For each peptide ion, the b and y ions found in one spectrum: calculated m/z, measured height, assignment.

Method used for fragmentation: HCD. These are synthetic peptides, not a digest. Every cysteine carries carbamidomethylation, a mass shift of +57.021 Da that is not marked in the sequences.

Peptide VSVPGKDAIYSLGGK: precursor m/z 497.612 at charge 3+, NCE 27
  131.0815 / 2 (y_3^2)
  147.1128 / 9 (y_1)
  187.1077 / 13 (b_2)
  204.1343 / 2 (y_2)
  261.1557 / 6 (y_3)
  312.6712 / 3 (y_6^2)
  374.2398 / 3 (y_4)
  461.2718 / 6 (y_5)
  526.2928 / 2 (y_10^2)
  554.8035 / 3 (y_11^2)
  603.3299 / 100 (y_12^2)
  624.3351 / 13 (y_6)
  652.8641 / 16 (y_13^2)
  696.3801 / 13 (y_14^2)
  754.4094 / 5 (b_8)
  808.4564 / 3 (y_8)
  923.4833 / 5 (y_9)

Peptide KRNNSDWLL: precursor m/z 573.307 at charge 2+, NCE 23
  132.1019 / 2 (y_1)
  245.1860 / 9 (y_2)
  285.2033 / 1 (b_2)
  358.1777 / 2 (b_6^2)
  399.2463 / 1 (b_3)
  431.2653 / 5 (y_3)
  451.2174 / 23 (b_7^2)
  507.7594 / 100 (b_8^2)
  513.2892 / 1 (b_4)
  600.3212 / 1 (b_5)
  715.3482 / 17 (b_6)
  901.4275 / 14 (b_7)
  1014.5115 / 4 (b_8)
  1017.5112 / 2 (y_8)

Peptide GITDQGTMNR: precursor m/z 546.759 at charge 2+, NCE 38
  171.1128 / 49 (b_2)
  175.1190 / 68 (y_1)
  289.1619 / 11 (y_2)
  521.2501 / 11 (y_4)
  578.2715 / 97 (y_5)
  706.3301 / 100 (y_6)
  821.3571 / 46 (y_7)
  922.4047 / 63 (y_8)

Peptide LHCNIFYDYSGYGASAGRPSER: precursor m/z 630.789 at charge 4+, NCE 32
  175.1190 / 13 (y_1)
  251.1503 / 9 (b_2)
  258.1402 / 1 (y_7^3)
  263.1155 / 1 (b_4^2)
  304.1616 / 1 (y_2)
  319.6576 / 1 (b_5^2)
  351.1881 / 1 (y_6^2)
  384.1915 / 1 (y_11^3)
  386.7067 / 1 (y_7^2)
  393.1918 / 2 (b_6^2)
  411.1809 / 5 (b_3)
  430.2227 / 4 (y_8^2)
  465.7412 / 5 (y_9^2)
  474.7234 / 2 (b_7^2)
  488.2463 / 9 (y_4)
  494.2520 / 37 (y_10^2)
  525.2238 / 16 (b_4)
  532.2369 / 2 (b_8^2)
  575.7836 / 23 (y_11^2)
  604.2944 / 86 (y_12^2)
  638.3079 / 35 (b_5)
  647.8104 / 100 (y_13^2)
  657.2846 / 1 (b_10^2)
  701.3689 / 1 (y_6)
  729.3420 / 45 (y_14^2)
  785.3763 / 20 (b_6)
  786.8555 / 35 (y_15^2)
  868.3871 / 22 (y_16^2)
  930.4752 / 1 (y_9)
  941.9214 / 3 (y_17^2)
  948.4396 / 4 (b_7)
  987.4966 / 1 (y_10)
  1063.4666 / 15 (b_8)
  1065.4785 / 2 (b_19^2)
  1226.5299 / 1 (b_9)
  1370.5834 / 1 (b_11)

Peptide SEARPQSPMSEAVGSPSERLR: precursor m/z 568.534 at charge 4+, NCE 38
  175.1190 / 23 (y_1)
  217.0819 / 41 (b_2)
  222.6137 / 1 (b_4^2)
  222.6557 / 5 (y_3^2)
  287.1770 / 1 (y_4^2)
  288.1190 / 20 (b_3)
  288.2030 / 5 (y_2)
  335.1694 / 3 (b_6^2)
  378.6854 / 7 (b_7^2)
  379.2194 / 13 (y_6^2)
  422.7354 / 10 (y_7^2)
  427.2118 / 12 (b_8^2)
  444.2201 / 13 (b_4)
  444.3041 / 6 (y_3)
  451.2462 / 46 (y_8^2)
  492.7320 / 3 (b_9^2)
  500.7803 / 45 (y_9^2)
  505.9243 / 2 (y_14^3)
  536.2989 / 67 (y_10^2)
  541.2729 / 4 (b_5)
  600.8202 / 24 (y_11^2)
  609.9721 / 2 (y_17^3)
  644.3362 / 100 (y_12^2)
  660.3787 / 2 (y_5)
  662.0058 / 3 (y_18^3)
  669.3315 / 20 (b_6)
  685.6849 / 32 (y_19^3)
  709.8564 / 39 (y_13^2)
  728.6990 / 4 (y_20^3)
  756.3635 / 45 (b_7)
  758.3828 / 23 (y_14^2)
  801.8989 / 6 (y_15^2)
  844.4636 / 4 (y_7)
  901.4850 / 14 (y_8)
  914.4545 / 9 (y_17^2)
  984.4567 / 9 (b_9)
  1000.5534 / 2 (y_9)
  1071.4888 / 3 (b_10)

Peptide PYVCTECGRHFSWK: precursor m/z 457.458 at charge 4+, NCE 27
  147.1128 / 13 (y_1)
  261.1234 / 26 (b_2)
  284.1499 / 5 (y_4^2)
  333.1921 / 9 (y_2)
  359.8398 / 10 (y_8^3)
  360.1918 / 20 (b_3)
  420.2242 / 11 (y_3)
  459.2407 / 20 (y_7^2)
  489.8801 / 9 (y_11^3)
  498.8799 / 2 (b_12^3)
  520.2224 / 15 (b_4)
  522.9028 / 14 (y_12^3)
  539.2560 / 100 (y_8^2)
  567.2925 / 6 (y_4)
  577.2573 / 12 (y_13^3)
  603.7773 / 32 (y_9^2)
  621.2701 / 6 (b_5)
  630.7661 / 8 (b_10^2)
  654.3011 / 36 (y_10^2)
  704.3515 / 2 (y_5)
  734.3165 / 50 (y_11^2)
  747.8163 / 3 (b_12^2)
  783.8506 / 9 (y_12^2)

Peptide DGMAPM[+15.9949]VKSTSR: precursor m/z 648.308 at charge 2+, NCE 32
  173.0557 / 2 (b_2)
  175.1190 / 3 (y_1)
  262.1510 / 2 (y_2)
  304.0962 / 62 (b_3)
  363.1987 / 3 (y_3)
  375.1333 / 14 (b_4)
  412.7184 / 6 (y_7^2)
  450.2307 / 16 (y_4)
  461.2448 / 100 (y_8^2)
  472.1860 / 2 (b_5)
  496.7633 / 29 (y_9^2)
  562.2836 / 4 (y_10^2)
  578.3256 / 18 (y_5)
  590.7943 / 16 (y_11^2)
  619.2214 / 2 (b_6)
  677.3940 / 15 (y_6)
  718.2899 / 1 (b_7)
  824.4294 / 6 (y_7)
  921.4822 / 61 (y_8)
  992.5193 / 10 (y_9)

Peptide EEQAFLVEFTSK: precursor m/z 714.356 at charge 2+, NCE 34
  147.1128 / 17 (y_1)
  234.1448 / 49 (y_2)
  259.0925 / 21 (b_2)
  335.1925 / 69 (y_3)
  387.1510 / 31 (b_3)
  458.1881 / 17 (b_4)
  482.2609 / 81 (y_4)
  605.2566 / 4 (b_5)
  611.3035 / 94 (y_5)
  710.3719 / 100 (y_6)
  718.3406 / 1 (b_6)
  817.4091 / 2 (b_7)
  823.4560 / 90 (y_7)
  970.5244 / 72 (y_8)
  1041.5615 / 43 (y_9)
  1169.6201 / 9 (y_10)

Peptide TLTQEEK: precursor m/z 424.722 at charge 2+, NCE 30
  147.1128 / 23 (y_1)
  215.1390 / 30 (b_2)
  276.1554 / 8 (y_2)
  405.1980 / 6 (y_3)
  533.2566 / 5 (y_4)
  634.3043 / 100 (y_5)
  747.3883 / 6 (y_6)

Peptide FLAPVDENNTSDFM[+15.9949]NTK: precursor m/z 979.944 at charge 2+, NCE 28
  147.1128 / 2 (y_1)
  248.1605 / 3 (y_2)
  261.1598 / 27 (b_2)
  332.1969 / 10 (b_3)
  362.2034 / 5 (y_3)
  429.2496 / 1 (b_4)
  509.2388 / 5 (y_4)
  528.3181 / 2 (b_5)
  537.2321 / 1 (y_9^2)
  643.3450 / 1 (b_6)
  656.3073 / 8 (y_5)
  716.2883 / 1 (y_12^2)
  765.8224 / 1 (y_13^2)
  771.3342 / 5 (y_6)
  814.3489 / 100 (y_14^2)
  849.8674 / 38 (y_15^2)
  858.3662 / 10 (y_7)
  886.4305 / 1 (b_8)
  906.4094 / 1 (y_16^2)
  959.4139 / 7 (y_8)
  1000.4734 / 1 (b_9)
  1073.4568 / 6 (y_9)
  1101.5211 / 1 (b_10)
  1187.4998 / 8 (y_10)
  1303.5801 / 1 (b_12)
  1316.5424 / 5 (y_11)
  1431.5692 / 8 (y_12)
  1530.6377 / 2 (y_13)
  1627.6904 / 6 (y_14)

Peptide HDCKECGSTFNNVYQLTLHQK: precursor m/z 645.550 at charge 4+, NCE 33
  127.0502 / 2 (b_2^2)
  147.1128 / 12 (y_1)
  253.0931 / 18 (b_2)
  275.1714 / 14 (y_2)
  313.6847 / 2 (y_5^2)
  335.6343 / 2 (b_5^2)
  359.1359 / 5 (b_9^3)
  370.2267 / 2 (y_6^2)
  412.2303 / 41 (y_3)
  413.1238 / 4 (b_3)
  415.6496 / 3 (b_6^2)
  484.1873 / 12 (b_12^3)
  487.6764 / 3 (b_8^2)
  515.7877 / 6 (y_8^2)
  517.2101 / 4 (b_13^3)
  525.3143 / 19 (y_4)
  538.2002 / 33 (b_9^2)
  541.2188 / 2 (b_4)
  611.7344 / 23 (b_10^2)
  626.3621 / 38 (y_5)
  637.3124 / 3 (y_16^3)
  668.7559 / 63 (b_11^2)
  670.2614 / 5 (b_5)
  725.7773 / 100 (b_12^2)
  739.4461 / 45 (y_6)
  775.3116 / 26 (b_13^2)
  803.4229 / 3 (y_13^2)
  856.8432 / 4 (b_14^2)
  867.5047 / 28 (y_7)
  887.3135 / 3 (b_7)
  1030.5680 / 52 (y_8)
  1129.6365 / 3 (y_9)

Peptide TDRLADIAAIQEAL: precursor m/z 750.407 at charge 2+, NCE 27
  132.1019 / 16 (y_1)
  203.1390 / 20 (y_2)
  332.1816 / 10 (y_3)
  373.1830 / 2 (b_3)
  393.2112 / 1 (b_7^2)
  428.7298 / 11 (b_8^2)
  460.2402 / 21 (y_4)
  464.2484 / 35 (b_9^2)
  486.2671 / 2 (b_4)
  520.7904 / 31 (b_10^2)
  557.3042 / 11 (b_5)
  573.3243 / 6 (y_5)
  584.8196 / 17 (b_11^2)
  644.3614 / 2 (y_6)
  649.3409 / 52 (b_12^2)
  672.3311 / 15 (b_6)
  684.8595 / 6 (b_13^2)
  715.3985 / 3 (y_7)
  785.4152 / 25 (b_7)
  856.4523 / 37 (b_8)
  927.4894 / 100 (b_9)
  1040.5735 / 96 (b_10)
  1168.6321 / 33 (b_11)
  1297.6747 / 13 (b_12)
  1368.7118 / 4 (b_13)